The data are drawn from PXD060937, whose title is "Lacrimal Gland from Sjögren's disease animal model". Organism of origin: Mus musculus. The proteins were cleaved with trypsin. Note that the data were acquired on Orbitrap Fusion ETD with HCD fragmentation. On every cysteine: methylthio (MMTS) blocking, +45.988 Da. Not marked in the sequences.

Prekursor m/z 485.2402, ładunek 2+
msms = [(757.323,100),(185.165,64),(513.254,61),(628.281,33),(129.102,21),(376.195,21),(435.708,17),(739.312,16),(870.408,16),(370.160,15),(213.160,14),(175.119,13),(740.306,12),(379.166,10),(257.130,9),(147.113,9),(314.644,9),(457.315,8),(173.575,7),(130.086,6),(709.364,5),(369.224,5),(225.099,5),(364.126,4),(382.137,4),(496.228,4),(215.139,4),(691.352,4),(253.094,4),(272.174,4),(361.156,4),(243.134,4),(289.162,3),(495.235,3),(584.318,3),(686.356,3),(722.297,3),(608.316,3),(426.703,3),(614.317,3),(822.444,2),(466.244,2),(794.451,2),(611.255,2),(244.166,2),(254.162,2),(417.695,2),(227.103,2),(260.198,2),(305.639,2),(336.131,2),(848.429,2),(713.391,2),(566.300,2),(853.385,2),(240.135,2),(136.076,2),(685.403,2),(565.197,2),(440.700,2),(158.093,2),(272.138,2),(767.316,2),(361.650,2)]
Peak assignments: 757.323 (y6); 185.165 (a2); 513.254 (y4); 628.281 (y5); 376.195 (y3); 435.708 (y7(2+)); 739.312 (y6-18); 870.408 (y7); 370.160 (y6-18(2+)); 213.160 (b2); 175.119 (y1); 379.166 (y6(2+)); 257.130 (y4(2+)); 314.644 (y5(2+)); 225.099 (internal HS); 364.126 (internal EDH-18); 382.137 (internal EDH); 496.228 (y4-17); 215.139 (internal IE-28); 253.094 (internal DH); 243.134 (internal IE); 289.162 (y2); 426.703 (y7-18(2+)); 611.255 (y5-17); 305.639 (y5-18(2+)); 853.385 (y7-17); 158.093 (y1-17); 272.138 (y2-17)
Putative peptide: VIEDHSNR [0.99]
PTMs: none | Formula: C39H64N14O15 | Calculated mass: 968.4676 Da | Error: -1.8 ppm | Matched intensity: 76% | Backbone bonds with an ion: 7 of 7 | Species: Mus musculus | Precursor neutral mass: 968.466 Da | Residues whose order the peaks leave open: none